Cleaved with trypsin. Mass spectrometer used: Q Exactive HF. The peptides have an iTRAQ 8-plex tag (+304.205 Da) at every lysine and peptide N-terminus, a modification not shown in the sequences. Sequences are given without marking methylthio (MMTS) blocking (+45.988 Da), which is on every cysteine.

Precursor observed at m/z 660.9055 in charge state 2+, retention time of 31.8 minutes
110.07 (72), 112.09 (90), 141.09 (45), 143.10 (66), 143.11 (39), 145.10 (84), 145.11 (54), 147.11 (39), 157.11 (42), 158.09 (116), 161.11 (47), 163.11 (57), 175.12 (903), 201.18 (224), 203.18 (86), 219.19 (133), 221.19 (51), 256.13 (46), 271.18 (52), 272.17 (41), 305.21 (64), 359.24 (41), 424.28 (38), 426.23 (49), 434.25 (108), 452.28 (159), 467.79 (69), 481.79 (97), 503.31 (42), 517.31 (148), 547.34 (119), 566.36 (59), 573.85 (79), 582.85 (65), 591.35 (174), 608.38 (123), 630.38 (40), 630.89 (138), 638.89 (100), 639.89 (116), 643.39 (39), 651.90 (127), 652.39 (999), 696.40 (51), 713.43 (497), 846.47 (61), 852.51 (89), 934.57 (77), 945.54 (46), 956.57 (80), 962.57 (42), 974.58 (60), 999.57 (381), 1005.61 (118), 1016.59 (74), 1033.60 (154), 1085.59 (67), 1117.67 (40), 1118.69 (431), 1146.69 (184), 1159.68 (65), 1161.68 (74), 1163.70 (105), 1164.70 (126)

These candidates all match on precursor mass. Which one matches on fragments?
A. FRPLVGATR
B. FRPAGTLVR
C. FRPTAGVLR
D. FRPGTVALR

D, that is, FRPGTVALR. Matched b and y ions by option: 6 for A, 6 for B, 8 for C and 11 for D.

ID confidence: 0.98
Labelled peaks: 112.09 imm R-NH3 | 157.11 y1-H2O | 158.09 y1-NH3 | 175.12 y1 | 256.13 int(PGT) | 271.18 y2-NH3 | 305.21 tag ion | 359.24 y3 | 424.28 a1 | 426.23 int(PGTVA) | 452.28 b1 | 481.79 b6^2 | 517.31 b7^2 | 573.85 b8^2 | 591.35 b2-NH3 | 608.38 b2 | 651.90 prec-H2O^2 | 652.39 prec-NH3^2 | 696.40 y7-NH3 | 713.43 y7 | 846.47 b5-NH3 | 852.51 y8-NH3 | 934.57 a6 | 945.54 b6-NH3 | 962.57 b6 | 1005.61 a7 | 1016.59 b7-NH3 | 1033.60 b7 | 1118.69 a8 | 1146.69 b8